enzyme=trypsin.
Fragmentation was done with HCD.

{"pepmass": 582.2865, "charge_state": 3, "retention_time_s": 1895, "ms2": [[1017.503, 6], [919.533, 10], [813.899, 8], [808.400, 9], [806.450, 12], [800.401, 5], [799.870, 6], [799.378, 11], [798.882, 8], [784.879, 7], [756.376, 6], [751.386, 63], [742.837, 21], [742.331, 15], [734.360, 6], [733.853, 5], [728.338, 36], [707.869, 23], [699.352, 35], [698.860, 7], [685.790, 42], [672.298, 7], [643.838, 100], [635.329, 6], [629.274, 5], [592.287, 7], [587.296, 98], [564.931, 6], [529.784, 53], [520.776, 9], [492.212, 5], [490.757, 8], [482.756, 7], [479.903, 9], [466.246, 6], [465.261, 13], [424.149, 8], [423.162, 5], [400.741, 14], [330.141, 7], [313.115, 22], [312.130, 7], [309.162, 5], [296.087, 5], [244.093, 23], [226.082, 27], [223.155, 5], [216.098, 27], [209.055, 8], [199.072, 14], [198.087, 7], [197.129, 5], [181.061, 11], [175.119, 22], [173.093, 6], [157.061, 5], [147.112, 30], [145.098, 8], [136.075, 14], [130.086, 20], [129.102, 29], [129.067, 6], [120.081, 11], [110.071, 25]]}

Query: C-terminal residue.
Residue: arginine (R).

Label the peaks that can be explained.
* 175.12 = y1 +R
* 400.74 = y6^2+
* 465.26 = y7^2+ +E
* 529.78 = y8^2+ +E
* 587.30 = y9^2+ +D
* 643.84 = y10^2+ +L
* 707.87 = y11^2+ +Q
* 751.39 = y12^2+ +S
* 808.40 = y13^2+ +N
* 244.09 = b2 +EN
* 520.78 = y8-18^2+
* 635.33 = y10-17^2+
* 698.86 = y11-18^2+
* 699.35 = y11-17^2+
* 226.08 = b2-18
* 313.12 = b3-18
* 216.10 = a2
* 312.13 = int NSQ-18
* 330.14 = int NSQ

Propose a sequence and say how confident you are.
ENSQLDEENLELRR
Certainty: secure

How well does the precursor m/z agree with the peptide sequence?
m/z (calc) = 582.2869; error = -0.6 ppm.